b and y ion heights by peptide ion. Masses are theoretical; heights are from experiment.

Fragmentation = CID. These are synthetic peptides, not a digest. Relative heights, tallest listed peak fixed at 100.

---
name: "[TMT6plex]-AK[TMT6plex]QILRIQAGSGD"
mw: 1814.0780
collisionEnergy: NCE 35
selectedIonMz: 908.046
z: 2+
msms:
  - mz: 1625.026
    intensity: 1
    ion: "b11"
  - mz: 1514.885
    intensity: 8
    ion: "y12"
  - mz: 1480.973
    intensity: 2
    ion: "b9"
  - mz: 1409.936
    intensity: 5
    ion: "b8"
  - mz: 1281.877
    intensity: 8
    ion: "b7"
  - mz: 1168.793
    intensity: 8
    ion: "b6"
  - mz: 1157.627
    intensity: 10
    ion: "y11"
  - mz: 1029.569
    intensity: 17
    ion: "y10"
  - mz: 1012.692
    intensity: 22
    ion: "b5"
  - mz: 916.485
    intensity: 12
    ion: "y9"
  - mz: 841.528
    intensity: 41
    ion: "b12^2"
  - mz: 813.017
    intensity: 31
    ion: "b11^2"
  - mz: 803.401
    intensity: 20
    ion: "y8"
  - mz: 786.524
    intensity: 29
    ion: "b3"
  - mz: 769.501
    intensity: 34
    ion: "b10^2"
  - mz: 757.946
    intensity: 23
    ion: "y12^2"
  - mz: 740.990
    intensity: 46
    ion: "b9^2"
  - mz: 705.471
    intensity: 100
    ion: "b8^2"
  - mz: 658.465
    intensity: 15
    ion: "b2"
  - mz: 647.299
    intensity: 4
    ion: "y7"
  - mz: 641.442
    intensity: 28
    ion: "b7^2"
  - mz: 584.900
    intensity: 30
    ion: "b6^2"
  - mz: 534.215
    intensity: 3
    ion: "y6"
  - mz: 515.288
    intensity: 2
    ion: "y10^2"
  - mz: 406.157
    intensity: 2
    ion: "y5"
  - mz: 301.207
    intensity: 4
    ion: "b1"

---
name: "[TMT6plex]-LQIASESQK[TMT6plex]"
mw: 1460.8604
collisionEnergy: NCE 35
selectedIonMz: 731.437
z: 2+
msms:
  - mz: 1119.621
    intensity: 59
    ion: "y8"
  - mz: 1086.599
    intensity: 18
    ion: "b8"
  - mz: 991.562
    intensity: 59
    ion: "y7"
  - mz: 958.541
    intensity: 12
    ion: "b7"
  - mz: 878.478
    intensity: 100
    ion: "y6"
  - mz: 871.509
    intensity: 41
    ion: "b6"
  - mz: 807.441
    intensity: 60
    ion: "y5"
  - mz: 742.466
    intensity: 11
    ion: "b5"
  - mz: 720.409
    intensity: 19
    ion: "y4"
  - mz: 655.434
    intensity: 52
    ion: "b4"
  - mz: 591.366
    intensity: 63
    ion: "y3"
  - mz: 584.397
    intensity: 53
    ion: "b3"
  - mz: 504.334
    intensity: 14
    ion: "y2"
  - mz: 471.313
    intensity: 78
    ion: "b2"
  - mz: 376.276
    intensity: 33
    ion: "y1"
  - mz: 360.708
    intensity: 4
    ion: "y4^2"
  - mz: 343.254
    intensity: 41
    ion: "b1"

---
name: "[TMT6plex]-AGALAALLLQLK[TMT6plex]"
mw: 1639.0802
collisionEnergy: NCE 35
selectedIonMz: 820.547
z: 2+
msms:
  - mz: 1339.887
    intensity: 7
    ion: "y11"
  - mz: 1282.866
    intensity: 7
    ion: "y10"
  - mz: 1264.819
    intensity: 43
    ion: "b11"
  - mz: 1151.735
    intensity: 16
    ion: "b10"
  - mz: 1098.745
    intensity: 5
    ion: "y8"
  - mz: 1027.708
    intensity: 8
    ion: "y7"
  - mz: 1023.676
    intensity: 18
    ion: "b9"
  - mz: 956.671
    intensity: 11
    ion: "y6"
  - mz: 910.592
    intensity: 52
    ion: "b8"
  - mz: 843.586
    intensity: 23
    ion: "y5"
  - mz: 797.508
    intensity: 50
    ion: "b7"
  - mz: 730.502
    intensity: 27
    ion: "y4"
  - mz: 684.424
    intensity: 53
    ion: "b6"
  - mz: 617.418
    intensity: 44
    ion: "y3"
  - mz: 613.387
    intensity: 22
    ion: "b5"
  - mz: 542.350
    intensity: 43
    ion: "b4"
  - mz: 514.357
    intensity: 4
    ion: "y7^2"
  - mz: 489.360
    intensity: 50
    ion: "y2"
  - mz: 429.266
    intensity: 14
    ion: "b3"
  - mz: 376.276
    intensity: 100
    ion: "y1"
  - mz: 358.229
    intensity: 4
    ion: "b2"
  - mz: 301.207
    intensity: 9
    ion: "b1"

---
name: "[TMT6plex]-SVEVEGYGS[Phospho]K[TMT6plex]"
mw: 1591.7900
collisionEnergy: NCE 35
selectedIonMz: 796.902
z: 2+
msms:
  - mz: 1276.602
    intensity: 5
    ion: "y9"
  - mz: 1217.529
    intensity: 13
    ion: "b9"
  - mz: 1177.534
    intensity: 9
    ion: "y8"
  - mz: 1050.531
    intensity: 31
    ion: "b8"
  - mz: 1048.491
    intensity: 10
    ion: "y7"
  - mz: 993.509
    intensity: 13
    ion: "b7"
  - mz: 949.423
    intensity: 9
    ion: "y6"
  - mz: 830.446
    intensity: 23
    ion: "b6"
  - mz: 820.380
    intensity: 29
    ion: "y5"
  - mz: 773.424
    intensity: 100
    ion: "b5"
  - mz: 763.359
    intensity: 43
    ion: "y4"
  - mz: 644.382
    intensity: 32
    ion: "b4"
  - mz: 638.805
    intensity: 26
    ion: "y9^2"
  - mz: 600.296
    intensity: 7
    ion: "y3"
  - mz: 545.313
    intensity: 43
    ion: "b3"
  - mz: 543.274
    intensity: 13
    ion: "y2"
  - mz: 475.215
    intensity: 32
    ion: "y6^2"
  - mz: 416.271
    intensity: 24
    ion: "b2"
  - mz: 410.694
    intensity: 1
    ion: "y5^2"
  - mz: 376.276
    intensity: 93
    ion: "y1"
  - mz: 317.202
    intensity: 13
    ion: "b1"

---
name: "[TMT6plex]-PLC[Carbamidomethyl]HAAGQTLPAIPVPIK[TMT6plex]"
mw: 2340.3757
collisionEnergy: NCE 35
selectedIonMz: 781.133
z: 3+
msms:
  - mz: 1559.857
    intensity: 3
    ion: "b13"
  - mz: 1405.898
    intensity: 2
    ion: "y11"
  - mz: 1278.683
    intensity: 17
    ion: "b10"
  - mz: 1277.839
    intensity: 2
    ion: "y10"
  - mz: 1176.792
    intensity: 2
    ion: "y9"
  - mz: 1165.599
    intensity: 2
    ion: "b9"
  - mz: 1064.551
    intensity: 30
    ion: "b8"
  - mz: 1063.708
    intensity: 54
    ion: "y8"
  - mz: 983.561
    intensity: 3
    ion: "b17^2"
  - mz: 966.655
    intensity: 3
    ion: "y7"
  - mz: 936.492
    intensity: 2
    ion: "b7"
  - mz: 927.019
    intensity: 1
    ion: "b16^2"
  - mz: 895.618
    intensity: 6
    ion: "y6"
  - mz: 879.471
    intensity: 10
    ion: "b6"
  - mz: 878.492
    intensity: 17
    ion: "b15^2"
  - mz: 828.958
    intensity: 2
    ion: "b14^2"
  - mz: 808.434
    intensity: 4
    ion: "b5"
  - mz: 803.000
    intensity: 1
    ion: "y14^2"
  - mz: 782.534
    intensity: 2
    ion: "y5"
  - mz: 767.482
    intensity: 12
    ion: "y13^2"
  - mz: 737.397
    intensity: 6
    ion: "b4"
  - mz: 731.963
    intensity: 3
    ion: "y12^2"
  - mz: 723.890
    intensity: 97
    ion: "b12^2"
  - mz: 703.453
    intensity: 2
    ion: "y11^2"
  - mz: 688.371
    intensity: 7
    ion: "b11^2"
  - mz: 685.481
    intensity: 6
    ion: "y4"
  - mz: 639.845
    intensity: 45
    ion: "b10^2"
  - mz: 600.338
    intensity: 1
    ion: "b3"
  - mz: 588.900
    intensity: 5
    ion: "y9^2"
  - mz: 586.413
    intensity: 100
    ion: "y3"
  - mz: 583.303
    intensity: 26
    ion: "b9^2"
  - mz: 532.779
    intensity: 23
    ion: "b8^2"
  - mz: 489.360
    intensity: 3
    ion: "y2"
  - mz: 468.750
    intensity: 1
    ion: "b7^2"
  - mz: 448.313
    intensity: 2
    ion: "y6^2"
  - mz: 440.307
    intensity: 4
    ion: "b2"
  - mz: 404.720
    intensity: 2
    ion: "b5^2"
  - mz: 391.771
    intensity: 2
    ion: "y5^2"
  - mz: 376.276
    intensity: 18
    ion: "y1"
  - mz: 369.202
    intensity: 1
    ion: "b4^2"
  - mz: 343.244
    intensity: 1
    ion: "y4^2"
  - mz: 293.710
    intensity: 4
    ion: "y3^2"

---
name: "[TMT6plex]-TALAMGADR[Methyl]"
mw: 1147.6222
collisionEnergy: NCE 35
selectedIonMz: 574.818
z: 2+
msms:
  - mz: 960.502
    intensity: 100
    ion: "b8"
  - mz: 845.475
    intensity: 19
    ion: "b7"
  - mz: 818.419
    intensity: 29
    ion: "y8"
  - mz: 774.438
    intensity: 12
    ion: "b6"
  - mz: 747.382
    intensity: 18
    ion: "y7"
  - mz: 717.417
    intensity: 21
    ion: "b5"
  - mz: 634.298
    intensity: 22
    ion: "y6"
  - mz: 586.376
    intensity: 28
    ion: "b4"
  - mz: 563.261
    intensity: 13
    ion: "y5"
  - mz: 515.339
    intensity: 29
    ion: "b3"
  - mz: 432.220
    intensity: 7
    ion: "y4"
  - mz: 402.255
    intensity: 21
    ion: "b2"
  - mz: 375.199
    intensity: 5
    ion: "y3"
  - mz: 374.195
    intensity: 4
    ion: "y7^2"
  - mz: 331.218
    intensity: 14
    ion: "b1"
  - mz: 304.162
    intensity: 3
    ion: "y2"
  - mz: 189.135
    intensity: 36
    ion: "y1"

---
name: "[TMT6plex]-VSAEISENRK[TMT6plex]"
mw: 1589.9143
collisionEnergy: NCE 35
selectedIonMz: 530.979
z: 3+
msms:
  - mz: 945.509
    intensity: 13
    ion: "b7"
  - mz: 862.494
    intensity: 1
    ion: "y5"
  - mz: 816.466
    intensity: 5
    ion: "b6"
  - mz: 729.434
    intensity: 12
    ion: "b5"
  - mz: 646.420
    intensity: 1
    ion: "y3"
  - mz: 631.849
    intensity: 18
    ion: "y9^2"
  - mz: 616.350
    intensity: 51
    ion: "b4"
  - mz: 608.330
    intensity: 11
    ion: "b9^2"
  - mz: 588.333
    intensity: 9
    ion: "y8^2"
  - mz: 552.814
    intensity: 3
    ion: "y7^2"
  - mz: 488.293
    intensity: 100
    ion: "y6^2"
  - mz: 487.308
    intensity: 10
    ion: "b3"
  - mz: 431.751
    intensity: 4
    ion: "y5^2"
  - mz: 416.271
    intensity: 4
    ion: "b2"
  - mz: 388.235
    intensity: 3
    ion: "y4^2"
  - mz: 376.276
    intensity: 17
    ion: "y1"
  - mz: 329.239
    intensity: 8
    ion: "b1"
  - mz: 323.714
    intensity: 71
    ion: "y3^2"
  - mz: 266.692
    intensity: 1
    ion: "y2^2"
  - mz: 188.642
    intensity: 2
    ion: "y1^2"

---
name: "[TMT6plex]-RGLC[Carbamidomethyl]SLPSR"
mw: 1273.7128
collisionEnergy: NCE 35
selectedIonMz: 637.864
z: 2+
msms:
  - mz: 1100.608
    intensity: 19
    ion: "b8"
  - mz: 916.524
    intensity: 30
    ion: "b6"
  - mz: 889.456
    intensity: 52
    ion: "y8"
  - mz: 832.435
    intensity: 4
    ion: "y7"
  - mz: 803.440
    intensity: 3
    ion: "b5"
  - mz: 719.350
    intensity: 4
    ion: "y6"
  - mz: 716.407
    intensity: 3
    ion: "b4"
  - mz: 559.320
    intensity: 100
    ion: "y5"
  - mz: 556.377
    intensity: 3
    ion: "b3"
  - mz: 550.808
    intensity: 23
    ion: "b8^2"
  - mz: 507.292
    intensity: 6
    ion: "b7^2"
  - mz: 472.288
    intensity: 8
    ion: "y4"
  - mz: 458.765
    intensity: 11
    ion: "b6^2"
  - mz: 445.232
    intensity: 2
    ion: "y8^2"
  - mz: 443.293
    intensity: 2
    ion: "b2"
  - mz: 402.223
    intensity: 4
    ion: "b5^2"
  - mz: 386.271
    intensity: 16
    ion: "b1"
  - mz: 360.179
    intensity: 3
    ion: "y6^2"
  - mz: 359.204
    intensity: 17
    ion: "y3"
  - mz: 358.707
    intensity: 2
    ion: "b4^2"
  - mz: 262.151
    intensity: 1
    ion: "y2"

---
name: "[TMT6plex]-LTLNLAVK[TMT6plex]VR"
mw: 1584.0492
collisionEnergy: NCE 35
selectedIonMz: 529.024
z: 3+
msms:
  - mz: 1028.678
    intensity: 6
    ion: "y7"
  - mz: 954.619
    intensity: 3
    ion: "b7"
  - mz: 914.635
    intensity: 3
    ion: "y6"
  - mz: 855.550
    intensity: 15
    ion: "b6"
  - mz: 801.551
    intensity: 15
    ion: "y5"
  - mz: 784.513
    intensity: 21
    ion: "b5"
  - mz: 730.514
    intensity: 18
    ion: "y4"
  - mz: 705.976
    intensity: 100
    ion: "b9^2"
  - mz: 671.429
    intensity: 56
    ion: "b4"
  - mz: 656.442
    intensity: 97
    ion: "b8^2"
  - mz: 631.445
    intensity: 9
    ion: "y3"
  - mz: 621.908
    intensity: 38
    ion: "y9^2"
  - mz: 571.385
    intensity: 24
    ion: "y8^2"
  - mz: 557.386
    intensity: 15
    ion: "b3"
  - mz: 514.843
    intensity: 47
    ion: "y7^2"
  - mz: 457.821
    intensity: 21
    ion: "y6^2"
  - mz: 444.302
    intensity: 15
    ion: "b2"
  - mz: 401.279
    intensity: 15
    ion: "y5^2"
  - mz: 365.760
    intensity: 9
    ion: "y4^2"
  - mz: 343.254
    intensity: 18
    ion: "b1"
  - mz: 316.226
    intensity: 3
    ion: "y3^2"
  - mz: 274.187
    intensity: 3
    ion: "y2"
  - mz: 175.119
    intensity: 21
    ion: "y1"